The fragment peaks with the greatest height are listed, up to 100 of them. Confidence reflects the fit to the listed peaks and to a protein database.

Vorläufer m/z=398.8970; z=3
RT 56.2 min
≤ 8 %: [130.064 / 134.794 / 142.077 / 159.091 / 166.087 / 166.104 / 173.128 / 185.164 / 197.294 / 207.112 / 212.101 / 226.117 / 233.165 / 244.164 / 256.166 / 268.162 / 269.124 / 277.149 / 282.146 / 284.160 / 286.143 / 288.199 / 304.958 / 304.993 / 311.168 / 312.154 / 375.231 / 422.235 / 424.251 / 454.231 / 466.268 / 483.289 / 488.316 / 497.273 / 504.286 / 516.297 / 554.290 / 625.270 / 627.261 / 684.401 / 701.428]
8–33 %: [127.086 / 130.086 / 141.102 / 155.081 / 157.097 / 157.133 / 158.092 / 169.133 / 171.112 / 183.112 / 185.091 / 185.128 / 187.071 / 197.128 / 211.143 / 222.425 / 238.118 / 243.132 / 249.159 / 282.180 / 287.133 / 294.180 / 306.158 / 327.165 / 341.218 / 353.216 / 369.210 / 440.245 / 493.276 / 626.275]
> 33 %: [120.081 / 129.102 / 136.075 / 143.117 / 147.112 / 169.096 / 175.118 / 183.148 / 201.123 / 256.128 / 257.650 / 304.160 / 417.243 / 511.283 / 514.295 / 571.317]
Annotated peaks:
175.118  y1+
304.160  y2+
417.243  y3+
514.295  y4+
257.650  y4++
571.317  y5+
684.401  y6+
185.091  b2+
256.128  b3+
369.210  b4+
440.245  b5+
511.283  b6+
158.092  y1-NH3+
287.133  y2-NH3+
497.273  y4-NH3+
554.290  y5-NH3+
238.118  b3-H2O+
422.235  b5-H2O+
493.276  b6-H2O+
157.097  a2+
341.218  a4+
483.289  a6+
127.086  int GP-CO
141.102  int PA-CO
143.117  int LG-CO
155.081  int GP
157.133  int AI-CO
169.096  int PA
171.112  int LG
183.148  int PI-CO
185.128  int AI
211.143  int PI
243.132  int IE
256.166  int AIA
268.162  int LGP
282.180  int PAI
353.216  int PAIA
424.251  int PAIAA
Likeliest peptide: SPAIAALGPIER
Chance of being right: 0.99
Modifications: none
Calculated mass: 1193.6768 Da
Precursor error: -6.4 ppm
Matched intensity: 58%
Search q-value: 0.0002
Protein match: Mitochondrial-processing peptidase subunit beta (Pmpcb, Q9CXT8)
Measured neutral mass: 1193.669 Da
Order not shown by the fragments: S1-P2

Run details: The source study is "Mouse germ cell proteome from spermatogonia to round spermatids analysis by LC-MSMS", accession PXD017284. Taxon: Mus musculus. Experimental condition: material: male germ cells; fraction: fraction 3. The sample was digested using trypsin. Fragmentation was carried out by HCD, with Q Exactive HF as the instrument.